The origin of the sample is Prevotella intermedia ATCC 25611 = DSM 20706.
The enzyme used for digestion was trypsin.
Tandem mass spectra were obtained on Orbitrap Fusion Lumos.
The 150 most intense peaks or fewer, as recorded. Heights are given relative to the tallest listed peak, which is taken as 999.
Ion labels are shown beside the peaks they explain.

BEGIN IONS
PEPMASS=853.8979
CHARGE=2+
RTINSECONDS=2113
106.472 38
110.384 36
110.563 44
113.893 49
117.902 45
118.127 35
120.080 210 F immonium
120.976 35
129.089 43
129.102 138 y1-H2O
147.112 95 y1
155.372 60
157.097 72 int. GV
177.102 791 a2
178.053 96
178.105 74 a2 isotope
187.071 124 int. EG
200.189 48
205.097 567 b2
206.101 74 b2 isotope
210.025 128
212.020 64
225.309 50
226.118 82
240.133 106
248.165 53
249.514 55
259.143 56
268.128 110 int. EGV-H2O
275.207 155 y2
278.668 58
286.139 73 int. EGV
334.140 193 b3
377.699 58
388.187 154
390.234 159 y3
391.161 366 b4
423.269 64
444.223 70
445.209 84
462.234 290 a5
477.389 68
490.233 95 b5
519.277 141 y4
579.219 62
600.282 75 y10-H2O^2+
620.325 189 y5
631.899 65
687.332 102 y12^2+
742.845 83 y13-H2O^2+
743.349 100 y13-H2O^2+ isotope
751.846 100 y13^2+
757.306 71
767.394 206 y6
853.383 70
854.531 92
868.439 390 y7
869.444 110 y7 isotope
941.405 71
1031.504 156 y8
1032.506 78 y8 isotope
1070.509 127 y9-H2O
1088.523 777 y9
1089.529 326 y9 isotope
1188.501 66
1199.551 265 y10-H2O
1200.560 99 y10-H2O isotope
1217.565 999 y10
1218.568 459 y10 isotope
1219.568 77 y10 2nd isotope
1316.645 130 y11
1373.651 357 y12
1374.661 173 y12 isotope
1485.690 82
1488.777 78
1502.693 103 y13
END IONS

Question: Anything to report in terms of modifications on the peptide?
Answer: Modifications to report: none.

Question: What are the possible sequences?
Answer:
#1 GFEGVEGYTFTEDKK (0.99)

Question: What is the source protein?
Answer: Chitobiase (CTI16_05755, A0AAJ3RKX8), residues 93 to 107; number of other genes with the same peptide: 1.